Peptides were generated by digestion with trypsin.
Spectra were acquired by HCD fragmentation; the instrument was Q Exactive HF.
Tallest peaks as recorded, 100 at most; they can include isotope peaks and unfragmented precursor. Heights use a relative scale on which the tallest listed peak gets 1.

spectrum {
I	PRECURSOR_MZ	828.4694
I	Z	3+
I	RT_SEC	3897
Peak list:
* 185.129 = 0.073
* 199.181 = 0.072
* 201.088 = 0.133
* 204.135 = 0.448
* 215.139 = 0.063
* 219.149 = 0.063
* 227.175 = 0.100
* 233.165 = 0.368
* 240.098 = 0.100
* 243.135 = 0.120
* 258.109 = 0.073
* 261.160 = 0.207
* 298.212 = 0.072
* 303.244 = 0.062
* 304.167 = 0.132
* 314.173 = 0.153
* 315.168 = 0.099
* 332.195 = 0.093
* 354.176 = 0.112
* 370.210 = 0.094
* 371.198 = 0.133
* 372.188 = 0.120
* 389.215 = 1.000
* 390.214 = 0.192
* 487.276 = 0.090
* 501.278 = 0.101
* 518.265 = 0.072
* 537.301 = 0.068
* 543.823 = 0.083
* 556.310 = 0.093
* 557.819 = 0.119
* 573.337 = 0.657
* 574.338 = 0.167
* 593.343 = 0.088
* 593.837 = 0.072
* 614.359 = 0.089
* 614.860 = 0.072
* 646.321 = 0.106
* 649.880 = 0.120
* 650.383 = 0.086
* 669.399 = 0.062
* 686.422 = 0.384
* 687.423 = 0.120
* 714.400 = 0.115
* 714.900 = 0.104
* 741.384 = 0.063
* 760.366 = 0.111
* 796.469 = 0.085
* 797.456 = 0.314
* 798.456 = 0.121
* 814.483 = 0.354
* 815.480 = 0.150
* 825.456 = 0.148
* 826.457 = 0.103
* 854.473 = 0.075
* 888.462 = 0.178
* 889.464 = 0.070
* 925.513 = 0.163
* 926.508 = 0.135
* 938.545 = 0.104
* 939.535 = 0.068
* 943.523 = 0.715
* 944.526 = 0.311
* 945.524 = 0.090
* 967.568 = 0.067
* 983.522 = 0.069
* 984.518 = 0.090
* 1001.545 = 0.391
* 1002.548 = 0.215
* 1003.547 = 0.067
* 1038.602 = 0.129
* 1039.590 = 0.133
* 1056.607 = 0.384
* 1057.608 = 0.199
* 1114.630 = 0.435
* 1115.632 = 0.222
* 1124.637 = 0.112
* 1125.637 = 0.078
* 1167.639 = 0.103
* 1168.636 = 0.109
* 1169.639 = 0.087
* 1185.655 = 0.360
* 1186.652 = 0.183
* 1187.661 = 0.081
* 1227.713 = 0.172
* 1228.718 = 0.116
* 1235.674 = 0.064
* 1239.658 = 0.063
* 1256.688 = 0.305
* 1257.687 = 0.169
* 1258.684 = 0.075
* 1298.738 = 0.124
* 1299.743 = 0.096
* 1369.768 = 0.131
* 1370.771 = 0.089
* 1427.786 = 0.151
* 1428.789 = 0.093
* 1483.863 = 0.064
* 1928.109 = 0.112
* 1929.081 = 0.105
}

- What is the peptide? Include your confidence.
  * FLEQQNKILLAELEQLK(+56.03)GQGK, probable, 90%

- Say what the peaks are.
  LA internal at 185.13 | IL-CO internal at 199.18 | AE internal at 201.09 | y2 at 204.14 | LE-CO internal at 215.14 | IL internal at 227.18 | a2 at 233.17 | EQ-H2O internal at 240.10 | LE internal at 243.14 | EQ internal at 258.11 | b2 at 261.16 | LK(+56.03) internal at 298.21 | LAE internal at 314.17 | y3-NH3 at 315.17 | y3 at 332.20 | K(+56.03)GQ internal at 370.21 | b3-H2O at 372.19 | y4 at 389.22 | y4 13C at 390.21 | b8++ at 501.28 | b4 at 518.27 | y5-NH3 at 556.31 | b9++ at 557.82 | y5 at 573.34 | y5 13C at 574.34 | b10++ at 614.36 | b10++ 13C at 614.86 | b5 at 646.32 | b11++ at 649.88 | b11++ 13C at 650.38 | y6-NH3 at 669.40 | y6 at 686.42 | y6 13C at 687.42 | b12++ at 714.40 | b12++ 13C at 714.90 | b6 at 760.37 | y7-NH3 at 797.46 | y7-NH3 13C at 798.46 | y7 at 814.48 | y7 13C at 815.48 | b7 at 888.46 | b7 13C at 889.46 | y8-H2O at 925.51 | y8 at 943.52 | y8 13C at 944.53 | y8 13C2 at 945.52 | b8-NH3 at 984.52 | b8 at 1001.55 | b8 13C at 1002.55 | b8 13C2 at 1003.55 | y9-H2O at 1038.60 | y9-NH3 at 1039.59 | y9 at 1056.61 | y9 13C at 1057.61 | b9 at 1114.63 | b9 13C at 1115.63 | y10-H2O at 1167.64 | y10-NH3 at 1168.64 | y10-NH3 13C at 1169.64 | y10 at 1185.66 | y10 13C at 1186.65 | y10 13C2 at 1187.66 | b10 at 1227.71 | b10 13C at 1228.72 | y11-NH3 at 1239.66 | y11 at 1256.69 | y11 13C at 1257.69 | y11 13C2 at 1258.68 | b11 at 1298.74 | b11 13C at 1299.74 | y12 at 1369.77 | y12 13C at 1370.77 | b12 at 1427.79 | b12 13C at 1428.79

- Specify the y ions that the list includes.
  y2, y3, y4, y5, y6, y7, y8, y9, y10, y11 and y12.